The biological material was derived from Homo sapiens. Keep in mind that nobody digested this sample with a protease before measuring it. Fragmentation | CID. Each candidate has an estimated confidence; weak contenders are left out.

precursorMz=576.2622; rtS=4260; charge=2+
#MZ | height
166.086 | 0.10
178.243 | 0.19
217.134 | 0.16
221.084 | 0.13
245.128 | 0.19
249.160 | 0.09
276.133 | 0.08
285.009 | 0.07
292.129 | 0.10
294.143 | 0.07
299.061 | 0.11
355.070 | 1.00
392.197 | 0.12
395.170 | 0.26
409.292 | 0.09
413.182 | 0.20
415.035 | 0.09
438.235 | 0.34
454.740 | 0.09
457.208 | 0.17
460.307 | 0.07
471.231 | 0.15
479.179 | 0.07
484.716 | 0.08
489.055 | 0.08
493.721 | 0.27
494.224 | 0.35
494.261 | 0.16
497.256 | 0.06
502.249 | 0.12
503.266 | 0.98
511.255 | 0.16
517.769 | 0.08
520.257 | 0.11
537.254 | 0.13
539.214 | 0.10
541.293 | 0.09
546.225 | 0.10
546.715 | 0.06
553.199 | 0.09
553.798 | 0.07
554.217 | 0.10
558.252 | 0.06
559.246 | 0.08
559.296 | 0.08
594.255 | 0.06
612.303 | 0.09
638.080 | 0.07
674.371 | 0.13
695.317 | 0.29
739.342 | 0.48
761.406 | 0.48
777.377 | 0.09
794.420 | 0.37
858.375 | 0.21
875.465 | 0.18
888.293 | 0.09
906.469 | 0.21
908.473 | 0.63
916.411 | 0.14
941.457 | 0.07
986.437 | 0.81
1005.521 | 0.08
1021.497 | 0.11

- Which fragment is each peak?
  166.09 -> y1; 294.14 -> y2; 457.21 -> y3; 739.34 -> y6; 413.18 -> b3; 695.32 -> b6; 858.38 -> b7; 986.44 -> b8; 276.13 -> y2-H2O; 395.17 -> b3-H2O

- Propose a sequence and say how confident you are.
  EPWPGQYQF
Estimated confidence: almost certain
Probable co-eluting peptide: FPFSDKLGEL, 2+, precursor 576.80. Ions: 245.13 -> b2; 392.20 -> b3; 594.26 -> b5; 674.37 -> y6; 761.41 -> y7; 908.47 -> y8; 1005.52 -> y9; 1021.50 -> b9